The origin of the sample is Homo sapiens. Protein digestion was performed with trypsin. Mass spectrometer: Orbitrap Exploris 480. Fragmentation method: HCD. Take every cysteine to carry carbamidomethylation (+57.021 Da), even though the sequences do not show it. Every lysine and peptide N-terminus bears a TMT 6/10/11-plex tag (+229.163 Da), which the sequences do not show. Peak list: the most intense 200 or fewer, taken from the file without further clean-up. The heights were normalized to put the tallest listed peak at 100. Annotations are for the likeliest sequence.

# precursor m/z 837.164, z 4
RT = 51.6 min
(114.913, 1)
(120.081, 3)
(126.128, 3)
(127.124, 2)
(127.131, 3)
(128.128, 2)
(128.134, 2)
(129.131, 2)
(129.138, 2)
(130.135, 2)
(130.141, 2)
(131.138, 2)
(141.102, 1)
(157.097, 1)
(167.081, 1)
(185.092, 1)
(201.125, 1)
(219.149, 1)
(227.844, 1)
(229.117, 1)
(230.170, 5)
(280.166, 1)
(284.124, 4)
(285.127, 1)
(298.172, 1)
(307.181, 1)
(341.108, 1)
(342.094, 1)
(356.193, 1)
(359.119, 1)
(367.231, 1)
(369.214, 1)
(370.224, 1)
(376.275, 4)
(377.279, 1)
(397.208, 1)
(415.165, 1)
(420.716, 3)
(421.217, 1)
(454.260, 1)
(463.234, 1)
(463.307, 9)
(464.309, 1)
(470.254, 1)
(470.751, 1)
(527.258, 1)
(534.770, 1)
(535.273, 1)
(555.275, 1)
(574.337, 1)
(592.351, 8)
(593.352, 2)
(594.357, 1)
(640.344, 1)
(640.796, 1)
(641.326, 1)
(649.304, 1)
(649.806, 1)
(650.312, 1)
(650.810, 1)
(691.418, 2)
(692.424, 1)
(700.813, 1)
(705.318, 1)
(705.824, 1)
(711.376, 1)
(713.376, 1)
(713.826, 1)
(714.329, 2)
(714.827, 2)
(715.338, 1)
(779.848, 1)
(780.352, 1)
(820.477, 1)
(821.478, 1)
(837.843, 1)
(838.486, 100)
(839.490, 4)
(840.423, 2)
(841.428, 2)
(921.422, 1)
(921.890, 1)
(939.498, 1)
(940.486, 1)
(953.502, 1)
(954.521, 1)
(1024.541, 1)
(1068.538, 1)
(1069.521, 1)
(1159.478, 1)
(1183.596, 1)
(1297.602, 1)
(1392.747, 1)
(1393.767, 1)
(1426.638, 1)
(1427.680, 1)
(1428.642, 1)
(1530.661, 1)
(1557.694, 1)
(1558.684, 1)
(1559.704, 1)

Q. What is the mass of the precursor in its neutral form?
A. The value is 3344.627 Da, the product of (m/z − 1.00728) and 4.

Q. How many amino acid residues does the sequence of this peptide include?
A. Length: 26 residues.

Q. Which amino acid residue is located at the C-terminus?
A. K, lysine.

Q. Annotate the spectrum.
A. y1 +K = 376.275, y2 +S = 463.307, y3 +E = 592.351, y4 +V = 691.418, y6 +DF = 953.502, y7 +A = 1024.541, y11 = 1392.747, b1 +H = 367.231, b2 +C = 527.258, b3 +I = 640.344, b4 +A = 711.376, b4++ = 356.193, b5 +E = 840.423, b5++ = 420.716, b6 +V = 939.498, b6++ = 470.254, b7 +E = 1068.538, b7++ = 534.770, b9 +ND = 1297.602, b9++ = 649.304, b10 +E = 1426.638, b10++ = 713.826, b11 +M = 1557.694, y3-H2O = 574.337, y5-H2O = 820.477, b9-NH3++ = 640.796, b10-NH3++ = 705.318, PS-CO internal = 157.097, PS-H2O internal = 167.081, PS internal = 185.092, SL internal = 201.125, EV internal = 229.117, PAD internal = 284.124, END-H2O internal = 341.108, END internal = 359.119, PSLA internal = 369.214, PADL internal = 397.208, MPAD internal = 415.165, PSLAAD internal = 555.275, imm F = 120.081, intact tag = 230.170, tag reporter = 126.128, tag reporter = 127.124, tag reporter = 127.131, tag reporter = 128.128, tag reporter = 128.134, tag reporter = 129.131, tag reporter = 129.138, tag reporter = 130.135, tag reporter = 130.141, tag reporter = 131.138, PAD internal isotope = 285.127, y1 isotope = 377.279, b5++ isotope = 421.217, y2 isotope = 464.309, b6++ isotope = 470.751, b7++ isotope = 535.273, y3 isotope = 593.352, y3 2nd isotope = 594.357, b9++ isotope = 649.806, b9++ 2nd isotope = 650.312, b9++ 3rd isotope = 650.810, y4 isotope = 692.424, b10-NH3++ isotope = 705.824, b10++ isotope = 714.329, b10++ 2nd isotope = 714.827, y5-H2O isotope = 821.478, b5 isotope = 841.428

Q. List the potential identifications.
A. HCIAEVENDEMPADLPSLAADFVESK 0.99

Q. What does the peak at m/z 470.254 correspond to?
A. The peak at m/z 470.254 is the ion b6++, which here means the first 6 residues (HCIAEV), charge 2+.